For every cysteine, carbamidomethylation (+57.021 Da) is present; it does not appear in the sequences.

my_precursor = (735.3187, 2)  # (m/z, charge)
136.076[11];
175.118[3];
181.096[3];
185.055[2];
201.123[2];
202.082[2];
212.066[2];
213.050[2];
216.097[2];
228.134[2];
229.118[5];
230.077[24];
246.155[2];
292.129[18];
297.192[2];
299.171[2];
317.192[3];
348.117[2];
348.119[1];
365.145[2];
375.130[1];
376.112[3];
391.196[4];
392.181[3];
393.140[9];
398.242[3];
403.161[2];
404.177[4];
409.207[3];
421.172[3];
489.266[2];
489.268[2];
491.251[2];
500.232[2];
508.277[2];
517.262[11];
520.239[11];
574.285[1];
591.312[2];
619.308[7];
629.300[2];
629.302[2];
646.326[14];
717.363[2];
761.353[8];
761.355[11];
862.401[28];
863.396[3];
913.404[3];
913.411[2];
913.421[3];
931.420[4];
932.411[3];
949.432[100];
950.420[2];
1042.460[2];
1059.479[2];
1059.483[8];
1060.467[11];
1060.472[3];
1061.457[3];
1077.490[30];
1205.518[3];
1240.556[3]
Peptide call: DNYQSTDQSNAAR
Match probability: 99%
PTMs: none; Calculated monoisotopic mass: 1468.6179 Da; Share of listed intensity explained: 71%; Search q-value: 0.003; Protein: ESAT-6-like protein (APY09_04235, A0A0V8RZQ1); Species: Schaalia odontolytica
Identified fragments: 175.118 -> y1, 246.155 -> y2, 317.192 -> y3, 646.326 -> y6, 761.353 -> y7, 862.401 -> y8, 949.432 -> y9, 1077.490 -> y10, 1240.556 -> y11, 230.077 -> b2, 393.140 -> b3, 629.300 -> y6-NH3, 931.420 -> y9-H2O, 932.411 -> y9-NH3, 1059.483 -> y10-H2O, 1060.467 -> y10-NH3, 212.066 -> b2-H2O, 213.050 -> b2-NH3, 375.130 -> b3-H2O, 376.112 -> b3-NH3, 202.082 -> a2, 365.145 -> a3, 216.097 -> internal QS, 292.129 -> internal YQ, 136.076 -> imm. Y, 863.396 -> y8 isotope

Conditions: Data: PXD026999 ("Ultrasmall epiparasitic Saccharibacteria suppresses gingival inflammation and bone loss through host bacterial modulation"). Species sampled: Schaalia odontolytica. Protein cleavage by trypsin. Instrument | Orbitrap Fusion.